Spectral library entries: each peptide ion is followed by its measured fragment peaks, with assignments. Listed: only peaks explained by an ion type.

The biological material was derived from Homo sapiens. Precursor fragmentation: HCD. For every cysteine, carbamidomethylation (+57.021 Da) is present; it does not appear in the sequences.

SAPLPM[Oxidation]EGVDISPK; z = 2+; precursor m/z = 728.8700
> 129.103	13% [y1-H2O]
> 131.082	7% [a2]
> 147.113	9% [y1]
> 226.156	8% [y2-H2O]
> 244.166	34% [y2]
> 256.130	25% [b3]
> 331.198	15% [y3]
> 374.140	10% [PM[Oxidation]E internal]
> 444.283	35% [y4]
> 512.771	21% [y10-CH4SO^2]
> 530.233	8% [PM[Oxidation]EGV internal]
> 535.765	7% [y10-H2O^2]
> 544.771	100% [y10^2]
> 559.311	8% [y5]
> 645.258	26% [PM[Oxidation]EGVD internal]
> 715.400	16% [y7]
> 844.442	18% [y8]
> 991.480	4% [y9]
> 1024.535	43% [y10-CH4SO]
> 1088.533	42% [y10]
How sure: secure